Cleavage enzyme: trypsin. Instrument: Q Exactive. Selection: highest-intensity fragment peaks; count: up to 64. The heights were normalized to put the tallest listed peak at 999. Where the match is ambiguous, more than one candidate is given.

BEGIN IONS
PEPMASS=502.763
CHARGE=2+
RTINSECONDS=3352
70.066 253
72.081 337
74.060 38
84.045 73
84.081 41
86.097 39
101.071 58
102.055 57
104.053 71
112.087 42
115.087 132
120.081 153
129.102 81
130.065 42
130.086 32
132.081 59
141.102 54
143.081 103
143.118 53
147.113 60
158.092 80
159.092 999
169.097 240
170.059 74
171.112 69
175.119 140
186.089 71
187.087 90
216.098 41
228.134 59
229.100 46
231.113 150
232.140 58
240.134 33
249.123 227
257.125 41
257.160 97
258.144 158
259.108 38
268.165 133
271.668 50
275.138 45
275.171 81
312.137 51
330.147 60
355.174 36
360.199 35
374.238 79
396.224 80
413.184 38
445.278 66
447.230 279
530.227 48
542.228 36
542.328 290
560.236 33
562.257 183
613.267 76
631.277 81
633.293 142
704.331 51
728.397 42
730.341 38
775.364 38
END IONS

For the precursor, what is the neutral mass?
Multiplying (m/z − 1.00728) by 2 gives a neutral mass of 1003.511 Da.

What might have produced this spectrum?
EFWPAVQK (99%)

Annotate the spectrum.
147.113 y1+, 275.171 y2+, 374.238 y3+, 445.278 y4+, 542.328 y5+, 271.668 y5++, 728.397 y6+, 631.277 b5+, 129.102 y1-H2O+, 130.086 y1-NH3+, 257.160 y2-H2O+, 258.144 y2-NH3+, 259.108 b2-H2O+, 613.267 b5-H2O+, 102.055 a1+, 249.123 a2+, 141.102 int PA-CO, 143.118 int AV-CO, 169.097 int PA, 171.112 int AV, 228.134 int VQ, 268.165 int PAV, 355.174 int WPA, 396.224 int PAVQ, 70.066 immonium P, 72.081 immonium V, 84.045 immonium E-H2O, 84.081 immonium K-NH3, 101.071 immonium Q, 120.081 immonium F, 159.092 immonium W

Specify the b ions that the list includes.
b5.

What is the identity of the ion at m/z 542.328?
That peak, m/z 542.328, is y5+: the last 5 residues (PAVQK), charge 1+.

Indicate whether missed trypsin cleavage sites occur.
None.

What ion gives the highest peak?
The ion immonium W accounts for m/z 159.092: the immonium ion of tryptophan.